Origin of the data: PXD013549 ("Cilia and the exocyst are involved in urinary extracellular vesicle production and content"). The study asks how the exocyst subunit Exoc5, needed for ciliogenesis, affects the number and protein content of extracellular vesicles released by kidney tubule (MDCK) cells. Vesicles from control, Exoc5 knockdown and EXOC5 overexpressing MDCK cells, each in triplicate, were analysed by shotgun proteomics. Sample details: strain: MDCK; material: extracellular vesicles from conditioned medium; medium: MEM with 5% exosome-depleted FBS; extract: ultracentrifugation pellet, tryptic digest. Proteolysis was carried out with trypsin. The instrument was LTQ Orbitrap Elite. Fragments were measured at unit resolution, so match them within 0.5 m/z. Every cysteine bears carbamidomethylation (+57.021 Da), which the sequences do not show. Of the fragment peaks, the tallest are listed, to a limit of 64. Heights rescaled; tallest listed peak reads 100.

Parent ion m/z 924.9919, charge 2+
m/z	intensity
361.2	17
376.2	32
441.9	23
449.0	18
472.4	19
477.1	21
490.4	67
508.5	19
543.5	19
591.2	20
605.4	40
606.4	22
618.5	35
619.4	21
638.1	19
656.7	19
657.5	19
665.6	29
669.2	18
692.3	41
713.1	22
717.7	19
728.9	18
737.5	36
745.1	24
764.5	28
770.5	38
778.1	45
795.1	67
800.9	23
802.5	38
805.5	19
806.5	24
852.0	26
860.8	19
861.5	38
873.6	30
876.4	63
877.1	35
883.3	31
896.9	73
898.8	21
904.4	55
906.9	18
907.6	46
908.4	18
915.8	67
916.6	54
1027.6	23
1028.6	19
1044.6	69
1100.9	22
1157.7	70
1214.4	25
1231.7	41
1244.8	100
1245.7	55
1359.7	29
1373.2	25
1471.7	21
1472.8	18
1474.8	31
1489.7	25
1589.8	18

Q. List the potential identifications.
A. PYDTQSLQNALKETLK
Confidence: firm

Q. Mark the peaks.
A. y3 (361.2) | b3 (376.2) | y4-H2O (472.4) | b4 (477.1) | y4 (490.4) | b5 (605.4) | y5 (618.5) | b6 (692.3) | y13^2+ (737.5) | b13^2+ (745.1) | y14^2+ (795.1) | y7 (802.5) | b7 (805.5) | b15^2+ (852.0) | y15^2+ (876.4) | precursor-H2O^2+ (915.8) | y8 (916.6) | y9-NH3 (1027.6) | y9 (1044.6) | y10 (1157.7) | b11 (1231.7) | y11 (1244.8) | y11 13C (1245.7) | b12 (1359.7) | b13-NH3 (1471.7) | b13-NH3 13C (1472.8) | b14 (1589.8)

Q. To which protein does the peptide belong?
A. Epithelial cell adhesion molecule (A0A8C0SCE1), residues 382 to 397; number of other genes with the same peptide: 1.

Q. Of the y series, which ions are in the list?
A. y3, y4, y5, y7, y8, y9, y10, y11, y13, y14 and y15.